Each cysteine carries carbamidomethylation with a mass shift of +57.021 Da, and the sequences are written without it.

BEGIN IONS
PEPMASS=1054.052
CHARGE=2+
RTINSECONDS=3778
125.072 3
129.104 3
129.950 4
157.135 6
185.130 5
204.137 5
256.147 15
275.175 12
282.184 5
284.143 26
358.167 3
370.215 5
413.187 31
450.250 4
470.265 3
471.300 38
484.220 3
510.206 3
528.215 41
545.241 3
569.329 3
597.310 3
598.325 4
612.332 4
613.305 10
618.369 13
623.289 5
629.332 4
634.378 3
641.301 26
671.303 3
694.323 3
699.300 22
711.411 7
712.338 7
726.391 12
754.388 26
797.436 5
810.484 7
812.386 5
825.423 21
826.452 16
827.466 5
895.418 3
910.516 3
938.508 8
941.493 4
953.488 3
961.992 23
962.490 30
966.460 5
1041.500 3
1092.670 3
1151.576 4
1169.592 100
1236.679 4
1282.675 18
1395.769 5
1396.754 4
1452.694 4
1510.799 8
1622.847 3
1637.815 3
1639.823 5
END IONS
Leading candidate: ALPWEDLLPMDAHFPVAGK [99%]
Modified residues: none; Elemental formula: C99H147N23O26S; Calculated monoisotopic mass: 2106.0608 Da; Intensity explained: 77%; Protein: Class I SAM-dependent RNA methyltransferase (RAK27_17705, A0AAW9JYW0); Species: Carnobacterium maltaromaticum; Order not shown by the fragments: A1-L2, P9-M10, D11-H13, P15-V16, G18-K19
Peak annotations: 129.104 = y1-H2O+, 157.135 = a2+, 185.130 = b2+, 204.137 = y2+, 256.147 = int. PW-CO, 275.175 = y3+, 282.184 = b3+, 284.143 = int. PW, 358.167 = int. EDL, 413.187 = int. PWE, 450.250 = b4-H2O+, 471.300 = y5+, 528.215 = int. PWED, 597.310 = b5+, 618.369 = y6+, 641.301 = int. PWEDL, 694.323 = b6-H2O+, 699.300 = int. PMDAHF, 712.338 = b6+, 754.388 = int. PWEDLL, 825.423 = b7+, 910.516 = a8+, 938.508 = b8+, 941.493 = y9+, 961.992 = y17++, 962.490 = y17++ M+1, 1151.576 = y11-H2O+, 1169.592 = y11+, 1282.675 = y12+, 1395.769 = y13+, 1510.799 = y14+, 1639.823 = y15+

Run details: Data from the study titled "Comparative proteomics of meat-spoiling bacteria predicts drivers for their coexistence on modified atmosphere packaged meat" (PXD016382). Peptides were generated by digestion with trypsin. Run on Q Exactive HF-X, fragmented with HCD.